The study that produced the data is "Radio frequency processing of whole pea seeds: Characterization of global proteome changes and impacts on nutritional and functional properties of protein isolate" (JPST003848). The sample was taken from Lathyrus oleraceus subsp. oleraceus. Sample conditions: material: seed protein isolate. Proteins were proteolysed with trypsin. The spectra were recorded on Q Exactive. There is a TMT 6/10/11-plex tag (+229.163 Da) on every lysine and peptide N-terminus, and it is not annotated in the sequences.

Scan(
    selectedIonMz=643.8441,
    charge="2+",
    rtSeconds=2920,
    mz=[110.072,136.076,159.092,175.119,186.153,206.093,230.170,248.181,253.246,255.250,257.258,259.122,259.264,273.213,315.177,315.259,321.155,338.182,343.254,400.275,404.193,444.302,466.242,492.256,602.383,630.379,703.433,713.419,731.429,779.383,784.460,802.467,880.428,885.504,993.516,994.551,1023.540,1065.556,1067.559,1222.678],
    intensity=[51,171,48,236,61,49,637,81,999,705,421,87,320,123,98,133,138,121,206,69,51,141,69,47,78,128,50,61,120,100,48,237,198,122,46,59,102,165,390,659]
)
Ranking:
* LTWTAM(ox)YR	near certain
Mods: oxidation on M6
Share of listed intensity explained: 40%
Bond coverage: 7 of 7
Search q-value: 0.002
Precursor neutral mass: 1285.674 Da
Order not shown by the fragments: none
Peak assignments:
m/z 136.076: immonium Y
m/z 159.092: immonium W
m/z 175.119: y1
m/z 230.170: intact tag
m/z 315.259: a1
m/z 321.155: y2-NH3
m/z 338.182: y2
m/z 343.254: b1
m/z 444.302: b2
m/z 492.256: y4-CH4SO
m/z 602.383: a3
m/z 630.379: b3
m/z 703.433: a4
m/z 713.419: b4-H2O
m/z 731.429: b4
m/z 779.383: y6-CH4SO
m/z 784.460: b5-H2O
m/z 802.467: b5
m/z 880.428: y7-CH4SO
m/z 885.504: b6-CH4SO